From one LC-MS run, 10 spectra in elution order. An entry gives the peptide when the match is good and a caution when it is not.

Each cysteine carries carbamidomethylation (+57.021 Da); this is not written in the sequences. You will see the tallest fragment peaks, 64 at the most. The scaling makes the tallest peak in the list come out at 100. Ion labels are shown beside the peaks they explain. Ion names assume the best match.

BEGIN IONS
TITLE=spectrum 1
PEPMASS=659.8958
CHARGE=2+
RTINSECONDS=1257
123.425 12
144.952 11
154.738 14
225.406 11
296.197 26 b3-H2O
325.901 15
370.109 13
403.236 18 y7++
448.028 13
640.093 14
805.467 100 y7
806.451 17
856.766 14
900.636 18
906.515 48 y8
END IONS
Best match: LTVVTPPVHTVR
Assignment confidence: 0.60
Also possible: none of these (prob. 0.40)

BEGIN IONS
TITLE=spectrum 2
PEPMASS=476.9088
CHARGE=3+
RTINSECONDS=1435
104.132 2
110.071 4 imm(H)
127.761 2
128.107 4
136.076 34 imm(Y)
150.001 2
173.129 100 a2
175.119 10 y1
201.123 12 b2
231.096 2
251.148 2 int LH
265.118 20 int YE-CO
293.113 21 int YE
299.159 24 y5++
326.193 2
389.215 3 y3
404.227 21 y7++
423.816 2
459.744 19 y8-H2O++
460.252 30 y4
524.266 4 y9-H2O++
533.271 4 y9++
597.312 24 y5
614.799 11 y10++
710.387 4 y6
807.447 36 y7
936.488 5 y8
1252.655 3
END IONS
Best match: SIYEEPLHAVDR
Assignment confidence: 0.99
Also possible: n/a
Share of listed intensity explained: 95%; Cleavages seen: 9 of 11; Protein: Myofilin (ANN_18569, A0ABQ8SQC6)

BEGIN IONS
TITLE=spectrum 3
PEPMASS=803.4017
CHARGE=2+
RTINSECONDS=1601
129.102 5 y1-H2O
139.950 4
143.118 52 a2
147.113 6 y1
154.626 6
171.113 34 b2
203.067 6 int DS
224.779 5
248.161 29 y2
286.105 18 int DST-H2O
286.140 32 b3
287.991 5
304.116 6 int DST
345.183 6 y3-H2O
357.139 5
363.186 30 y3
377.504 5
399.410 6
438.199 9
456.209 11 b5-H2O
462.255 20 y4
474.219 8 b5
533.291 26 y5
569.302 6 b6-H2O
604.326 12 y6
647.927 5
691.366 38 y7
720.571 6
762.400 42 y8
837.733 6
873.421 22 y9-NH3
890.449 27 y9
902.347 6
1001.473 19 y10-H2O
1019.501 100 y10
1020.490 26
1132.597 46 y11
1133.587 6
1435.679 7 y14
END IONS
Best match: AVDSTIEQASAAVDTK
Assignment confidence: 0.99
Also possible: n/a
Share of listed intensity explained: 85%; Cleavages seen: 13 of 15; Protein: Uncharacterized protein (ANN_07578, A0ABQ8SZ47)

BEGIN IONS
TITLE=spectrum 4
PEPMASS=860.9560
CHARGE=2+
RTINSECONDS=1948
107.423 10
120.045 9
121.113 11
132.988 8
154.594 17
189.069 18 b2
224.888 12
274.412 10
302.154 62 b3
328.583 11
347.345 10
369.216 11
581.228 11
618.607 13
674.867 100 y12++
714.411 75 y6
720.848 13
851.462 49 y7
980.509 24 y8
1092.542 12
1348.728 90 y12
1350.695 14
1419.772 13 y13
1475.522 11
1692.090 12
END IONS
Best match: MGLAPSALEHPETVLR
Assignment confidence: 0.90
Also possible: n/a
Share of listed intensity explained: 69%; Cleavages seen: 6 of 15

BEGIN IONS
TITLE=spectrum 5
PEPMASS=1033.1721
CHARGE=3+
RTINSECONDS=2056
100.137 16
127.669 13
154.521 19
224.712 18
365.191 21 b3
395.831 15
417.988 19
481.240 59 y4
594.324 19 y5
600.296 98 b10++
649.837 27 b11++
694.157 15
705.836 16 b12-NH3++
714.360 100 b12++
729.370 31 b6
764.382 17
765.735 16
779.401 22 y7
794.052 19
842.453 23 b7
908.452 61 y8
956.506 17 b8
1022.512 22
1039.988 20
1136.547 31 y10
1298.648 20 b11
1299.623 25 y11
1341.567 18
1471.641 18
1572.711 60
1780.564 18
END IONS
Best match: VHQHNILNDQVEVGNTYDIEANIGNYK
Assignment confidence: 0.99
Also possible: n/a
Share of listed intensity explained: 64%; Cleavages seen: 13 of 26; Protein: Major allergen Cr-PI (D3JUE9)

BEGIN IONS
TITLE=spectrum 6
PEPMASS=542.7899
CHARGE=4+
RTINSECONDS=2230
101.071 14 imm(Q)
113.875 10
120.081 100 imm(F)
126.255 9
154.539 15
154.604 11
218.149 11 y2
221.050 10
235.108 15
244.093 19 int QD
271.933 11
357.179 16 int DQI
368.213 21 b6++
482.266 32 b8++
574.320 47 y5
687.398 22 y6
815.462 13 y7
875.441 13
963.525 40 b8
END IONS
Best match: KHQEIVIDFQDQIDQLAK
Assignment confidence: 0.90
Also possible: n/a
Share of listed intensity explained: 78%; Cleavages seen: 6 of 17; Protein: Paramyosin (A0A2P0XJ16)

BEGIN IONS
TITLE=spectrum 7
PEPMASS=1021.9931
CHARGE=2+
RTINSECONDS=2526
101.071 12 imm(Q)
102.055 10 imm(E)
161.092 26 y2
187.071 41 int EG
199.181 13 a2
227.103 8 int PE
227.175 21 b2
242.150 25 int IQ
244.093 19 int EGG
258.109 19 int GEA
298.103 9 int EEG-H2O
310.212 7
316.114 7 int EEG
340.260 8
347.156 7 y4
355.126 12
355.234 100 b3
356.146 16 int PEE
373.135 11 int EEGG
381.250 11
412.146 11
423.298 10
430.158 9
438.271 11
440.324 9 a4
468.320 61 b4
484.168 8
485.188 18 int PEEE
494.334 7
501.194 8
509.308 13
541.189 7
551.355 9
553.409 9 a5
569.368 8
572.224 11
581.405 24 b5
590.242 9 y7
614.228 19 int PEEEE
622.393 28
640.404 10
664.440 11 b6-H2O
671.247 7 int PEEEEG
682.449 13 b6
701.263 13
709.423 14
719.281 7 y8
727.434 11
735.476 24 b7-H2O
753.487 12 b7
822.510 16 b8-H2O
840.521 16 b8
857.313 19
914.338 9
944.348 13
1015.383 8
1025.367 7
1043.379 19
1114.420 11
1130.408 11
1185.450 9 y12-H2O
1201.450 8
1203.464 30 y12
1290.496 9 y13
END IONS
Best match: LIQLLTASPEEEEGGEGEAA
Assignment confidence: 0.99
Also possible: n/a
Share of listed intensity explained: 66%; Cleavages seen: 11 of 19

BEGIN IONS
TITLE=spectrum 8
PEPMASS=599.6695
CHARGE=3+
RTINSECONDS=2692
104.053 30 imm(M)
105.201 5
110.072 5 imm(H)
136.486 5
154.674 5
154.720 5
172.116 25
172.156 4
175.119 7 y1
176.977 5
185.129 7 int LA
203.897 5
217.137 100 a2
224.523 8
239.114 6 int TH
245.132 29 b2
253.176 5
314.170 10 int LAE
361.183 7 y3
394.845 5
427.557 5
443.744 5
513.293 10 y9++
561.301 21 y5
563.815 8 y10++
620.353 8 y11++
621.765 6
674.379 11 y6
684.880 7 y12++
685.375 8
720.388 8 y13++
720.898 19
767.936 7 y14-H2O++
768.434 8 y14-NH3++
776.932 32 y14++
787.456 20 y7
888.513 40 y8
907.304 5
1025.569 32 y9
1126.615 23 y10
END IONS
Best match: MLLAELTHTLLSLGER
Assignment confidence: 0.99
Also possible: n/a
Share of listed intensity explained: 78%; Cleavages seen: 12 of 15; Protein: Myosin light chain alkali (G8XWV3)

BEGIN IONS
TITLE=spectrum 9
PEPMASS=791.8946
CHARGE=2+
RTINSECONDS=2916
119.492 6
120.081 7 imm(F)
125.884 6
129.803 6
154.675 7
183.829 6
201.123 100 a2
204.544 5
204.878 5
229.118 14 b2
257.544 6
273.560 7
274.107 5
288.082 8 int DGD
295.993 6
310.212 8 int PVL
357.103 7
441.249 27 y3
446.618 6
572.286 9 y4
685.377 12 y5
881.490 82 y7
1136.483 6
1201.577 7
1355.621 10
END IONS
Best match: DIDGDSVPVLMFFK
Assignment confidence: 0.90
Also possible: n/a
Share of listed intensity explained: 73%; Cleavages seen: 5 of 13; Protein: Serine/threonine-protein kinase ATR (ANN_20449, A0ABQ8SD44)

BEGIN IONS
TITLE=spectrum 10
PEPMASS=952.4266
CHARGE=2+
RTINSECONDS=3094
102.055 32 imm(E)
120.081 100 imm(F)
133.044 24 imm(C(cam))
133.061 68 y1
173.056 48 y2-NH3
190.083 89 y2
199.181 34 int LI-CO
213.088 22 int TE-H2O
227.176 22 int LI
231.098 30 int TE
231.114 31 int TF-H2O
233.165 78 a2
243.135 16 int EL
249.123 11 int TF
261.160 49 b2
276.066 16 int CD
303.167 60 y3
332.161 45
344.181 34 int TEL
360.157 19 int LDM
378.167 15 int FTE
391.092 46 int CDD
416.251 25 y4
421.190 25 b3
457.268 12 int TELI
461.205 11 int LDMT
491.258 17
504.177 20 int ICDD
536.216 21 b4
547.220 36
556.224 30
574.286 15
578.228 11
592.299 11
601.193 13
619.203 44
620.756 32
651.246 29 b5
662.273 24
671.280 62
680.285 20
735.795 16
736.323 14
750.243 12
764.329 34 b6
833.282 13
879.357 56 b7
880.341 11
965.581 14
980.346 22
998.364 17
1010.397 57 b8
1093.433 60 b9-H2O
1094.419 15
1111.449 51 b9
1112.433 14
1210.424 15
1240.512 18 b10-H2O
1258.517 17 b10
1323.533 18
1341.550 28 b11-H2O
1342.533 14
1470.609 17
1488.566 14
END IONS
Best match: FICDDLDMTFTELIGN
Assignment confidence: 0.99
Also possible: n/a
Share of listed intensity explained: 69%; Cleavages seen: 13 of 15; Protein: Putative Per a 7 allergen variant (A0A2P0XIX7)

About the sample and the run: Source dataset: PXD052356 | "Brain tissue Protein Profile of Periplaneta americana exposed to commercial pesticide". Sample species: Periplaneta americana. Digested with trypsin. Fragment spectra were generated by HCD and measured on Q Exactive.